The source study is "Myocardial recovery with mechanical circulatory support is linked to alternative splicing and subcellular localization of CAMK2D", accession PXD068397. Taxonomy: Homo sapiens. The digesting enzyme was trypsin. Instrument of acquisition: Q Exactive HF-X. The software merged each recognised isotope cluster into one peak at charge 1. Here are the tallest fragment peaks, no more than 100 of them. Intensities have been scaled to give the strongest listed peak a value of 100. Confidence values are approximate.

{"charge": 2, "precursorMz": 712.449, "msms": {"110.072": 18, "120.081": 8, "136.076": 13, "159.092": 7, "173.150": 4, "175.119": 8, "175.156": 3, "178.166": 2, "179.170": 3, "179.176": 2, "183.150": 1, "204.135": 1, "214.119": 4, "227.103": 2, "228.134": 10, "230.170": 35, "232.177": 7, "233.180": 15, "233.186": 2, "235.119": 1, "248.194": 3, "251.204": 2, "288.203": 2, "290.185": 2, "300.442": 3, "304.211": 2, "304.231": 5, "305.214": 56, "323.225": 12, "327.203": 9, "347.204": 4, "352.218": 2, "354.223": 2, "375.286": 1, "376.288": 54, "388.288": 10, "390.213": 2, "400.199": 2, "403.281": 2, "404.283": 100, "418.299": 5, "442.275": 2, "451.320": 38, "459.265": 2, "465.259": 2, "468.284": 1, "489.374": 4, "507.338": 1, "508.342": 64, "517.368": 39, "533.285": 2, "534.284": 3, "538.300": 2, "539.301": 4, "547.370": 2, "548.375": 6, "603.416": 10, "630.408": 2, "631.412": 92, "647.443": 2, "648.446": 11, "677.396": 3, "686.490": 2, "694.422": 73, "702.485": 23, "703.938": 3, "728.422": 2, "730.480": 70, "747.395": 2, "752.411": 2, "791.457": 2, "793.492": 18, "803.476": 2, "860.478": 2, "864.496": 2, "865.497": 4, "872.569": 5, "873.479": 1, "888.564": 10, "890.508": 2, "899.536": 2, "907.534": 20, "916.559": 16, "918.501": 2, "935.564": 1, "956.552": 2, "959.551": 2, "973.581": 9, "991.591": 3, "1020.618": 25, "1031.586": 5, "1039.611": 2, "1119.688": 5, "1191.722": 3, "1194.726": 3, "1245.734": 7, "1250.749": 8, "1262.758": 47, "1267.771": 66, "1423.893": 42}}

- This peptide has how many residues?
  Length: 7 residues.

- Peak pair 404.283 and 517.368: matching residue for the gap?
  The match is leucine or isoleucine (L/I): gap 113.085, residue mass 113.084.

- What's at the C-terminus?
  Lysine (K).

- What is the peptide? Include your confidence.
  (tmtpro)-VLNVWGK(tmtpro)
How sure: 99%

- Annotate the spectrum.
  159.092 -> Imm-W, 214.119 -> internal NV, 228.134 -> internal LN, 305.214 -> cleaved tag, 327.203 -> internal LNV, 376.288 -> a1, 400.199 -> internal NVW, 404.283 -> b1, 451.320 -> y1, 489.374 -> a2, 508.342 -> y2, 517.368 -> b2, 603.416 -> a3, 631.412 -> b3, 677.396 -> y3-NH3, 694.422 -> y3, 702.485 -> a4, 703.938 -> p-NH3++, 730.480 -> b4, 793.492 -> y4, 888.564 -> a5, 890.508 -> y5-NH3, 899.536 -> b5-NH3, 907.534 -> y5, 916.559 -> b5, 956.552 -> b6-NH3, 973.581 -> b6, 1020.618 -> y6, 1423.893 -> p

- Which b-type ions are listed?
  b1, b2, b3, b4, b5 and b6.

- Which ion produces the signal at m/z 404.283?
  m/z 404.283 corresponds to b1, i.e. the first residue (V), charge 1+.

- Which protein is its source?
  Myoglobin (MB, P02144), residues 11 to 17 (shared; other genes: 1).

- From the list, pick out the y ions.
  y1, y2, y3, y4, y5 and y6.